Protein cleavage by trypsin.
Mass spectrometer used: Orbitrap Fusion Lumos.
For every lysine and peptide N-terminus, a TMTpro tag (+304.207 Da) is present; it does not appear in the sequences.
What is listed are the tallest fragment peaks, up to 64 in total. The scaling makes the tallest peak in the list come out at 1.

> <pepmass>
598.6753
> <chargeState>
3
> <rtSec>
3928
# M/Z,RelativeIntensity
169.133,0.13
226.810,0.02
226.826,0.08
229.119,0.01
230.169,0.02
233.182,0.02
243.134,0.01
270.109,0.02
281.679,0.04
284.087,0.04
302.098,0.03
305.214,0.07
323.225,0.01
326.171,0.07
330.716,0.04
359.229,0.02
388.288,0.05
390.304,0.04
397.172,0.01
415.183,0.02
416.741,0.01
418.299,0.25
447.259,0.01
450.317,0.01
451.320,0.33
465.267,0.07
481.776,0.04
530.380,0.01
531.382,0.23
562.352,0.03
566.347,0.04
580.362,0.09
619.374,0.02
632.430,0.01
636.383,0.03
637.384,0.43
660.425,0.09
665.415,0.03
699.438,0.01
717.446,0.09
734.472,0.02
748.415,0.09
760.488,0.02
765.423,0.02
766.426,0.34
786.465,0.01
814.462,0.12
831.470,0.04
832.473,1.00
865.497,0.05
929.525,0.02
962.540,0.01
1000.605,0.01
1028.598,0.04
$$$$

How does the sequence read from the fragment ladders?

The neutral mass is 1793.004 Da for the 3+ precursor at m/z 598.6753.

Reading from the C-terminal end, the y series starts at water plus a proton (19.018):
y1 451.320: +432.302 = K(+304.21)
y2 580.362: +129.042 = E
y3 637.384: +57.022 = G
y4 766.426: +129.042 = E
y5 865.497: +99.071 = V
y6 962.540: +97.043 = P
MH+ exceeds the last y ion by 831.47, corresponding to a stretch that the mass alone does not identify

b ions, from the N-terminus, starting at a proton (1.007):
b1 418.299: +417.292 = L/I with the terminal +304.21
b2 531.382: +113.083 = L/I
b3 660.425: +129.043 = E
b4 717.446: +57.021 = G
b5 832.473: +115.027 = D
b6 929.525: +97.052 = P
b7 1028.598: +99.073 = V

Matched to ILEGDPVEGEK, 1793.007 Da calc. These steps cannot tell L from I.

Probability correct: 99%
Fragment ions: 229.119 (int. VE), 243.134 (int. LE), 270.109 (int. GDP), 281.679 (y2-H2O++), 284.087 (int. EGD-H2O), 302.098 (int. EGD), 305.214 (cleaved tag), 326.171 (int. PVE), 390.304 (a1), 415.183 (int. LEGD), 418.299 (b1), 451.320 (y1), 481.776 (y6++), 531.382 (b2), 562.352 (y2-H2O), 580.362 (y2), 619.374 (y3-H2O), 632.430 (a3), 637.384 (y3), 660.425 (b3), 699.438 (b4-H2O), 717.446 (b4), 748.415 (y4-H2O), 766.426 (y4), 814.462 (b5-H2O), 832.473 (b5), 865.497 (y5), 929.525 (b6), 962.540 (y6), 1000.605 (a7), 1028.598 (b7)